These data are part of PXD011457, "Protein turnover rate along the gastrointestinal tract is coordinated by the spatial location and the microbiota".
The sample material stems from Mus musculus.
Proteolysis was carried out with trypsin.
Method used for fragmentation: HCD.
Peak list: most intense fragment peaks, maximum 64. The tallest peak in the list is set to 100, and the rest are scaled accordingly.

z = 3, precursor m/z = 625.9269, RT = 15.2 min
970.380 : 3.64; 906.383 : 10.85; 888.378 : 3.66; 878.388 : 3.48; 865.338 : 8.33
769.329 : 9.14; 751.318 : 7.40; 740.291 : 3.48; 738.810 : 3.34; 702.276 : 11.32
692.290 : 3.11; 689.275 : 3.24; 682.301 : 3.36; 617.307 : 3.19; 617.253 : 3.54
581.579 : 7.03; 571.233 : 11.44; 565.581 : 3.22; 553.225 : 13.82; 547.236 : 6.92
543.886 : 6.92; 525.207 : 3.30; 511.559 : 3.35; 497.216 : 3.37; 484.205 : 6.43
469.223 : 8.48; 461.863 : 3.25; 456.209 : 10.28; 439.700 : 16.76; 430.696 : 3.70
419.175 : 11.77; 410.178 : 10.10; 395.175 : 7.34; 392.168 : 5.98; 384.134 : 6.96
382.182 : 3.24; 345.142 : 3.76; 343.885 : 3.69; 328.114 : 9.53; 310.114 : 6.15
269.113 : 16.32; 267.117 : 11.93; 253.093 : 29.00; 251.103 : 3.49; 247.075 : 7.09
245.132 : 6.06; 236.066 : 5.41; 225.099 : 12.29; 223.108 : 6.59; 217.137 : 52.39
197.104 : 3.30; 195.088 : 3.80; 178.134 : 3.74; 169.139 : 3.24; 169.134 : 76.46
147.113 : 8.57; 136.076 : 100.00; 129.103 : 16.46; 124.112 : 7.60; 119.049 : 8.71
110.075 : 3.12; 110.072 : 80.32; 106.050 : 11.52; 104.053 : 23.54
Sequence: LMDHGQSHPDDKDMYS
Probability correct: 95%
Molecular formula: C77H114N22O29S2
Theoretical neutral mass: 1874.7563 Da
Cleavages seen: 9 of 15
Taxon: Mus musculus
Termini: one end was not made by the enzyme
Order not fixed by the main ion series: L1-M2, D3-H4, G5-Q6, P9-D11, K12-D13
Marked peaks:
970.380 : 3.64 "y8"; 906.383 : 10.85 "b8"; 888.378 : 3.66 "b8-H2O"; 878.388 : 3.48 "a8"; 865.338 : 8.33 "?"
769.329 : 9.14 "b7"; 751.318 : 7.40 "b7-H2O"; 740.291 : 3.48 "y6-H2O"; 738.810 : 3.34 "b13²⁺"; 702.276 : 11.32 "int. PDDKDM"
692.290 : 3.11 "?"; 689.275 : 3.24 "?"; 682.301 : 3.36 "b6"; 617.307 : 3.19 "?"; 617.253 : 3.54 "b11²⁺"
581.579 : 7.03 "?"; 571.233 : 11.44 "int. PDDKD"; 565.581 : 3.22 "?"; 553.225 : 13.82 "?"; 547.236 : 6.92 "?"
543.886 : 6.92 "?"; 525.207 : 3.30 "?"; 511.559 : 3.35 "?"; 497.216 : 3.37 "b4"; 484.205 : 6.43 "?"
469.223 : 8.48 "a4"; 461.863 : 3.25 "?"; 456.209 : 10.28 "int. PDDK"; 439.700 : 16.76 "?"; 430.696 : 3.70 "?"
419.175 : 11.77 "?"; 410.178 : 10.10 "int. HGQS"; 395.175 : 7.34 "?"; 392.168 : 5.98 "?"; 384.134 : 6.96 "int. MDH"
382.182 : 3.24 "?"; 345.142 : 3.76 "?"; 343.885 : 3.69 "?"; 328.114 : 9.53 "int. PDD"; 310.114 : 6.15 "int. DHG"
269.113 : 16.32 "y2"; 267.117 : 11.93 "?"; 253.093 : 29.00 "int. DH"; 251.103 : 3.49 "y2-H2O"; 247.075 : 7.09 "int. MD"
245.132 : 6.06 "b2"; 236.066 : 5.41 "?"; 225.099 : 12.29 "int. SH"; 223.108 : 6.59 "?"; 217.137 : 52.39 "a2"
197.104 : 3.30 "int. SH-CO"; 195.088 : 3.80 "int. HG"; 178.134 : 3.74 "?"; 169.139 : 3.24 "?"; 169.134 : 76.46 "?"
147.113 : 8.57 "?"; 136.076 : 100.00 "Imm-Y"; 129.103 : 16.46 "?"; 124.112 : 7.60 "?"; 119.049 : 8.71 "?"
110.075 : 3.12 "?"; 110.072 : 80.32 "Imm-H"; 106.050 : 11.52 "y1"; 104.053 : 23.54 "Imm-M"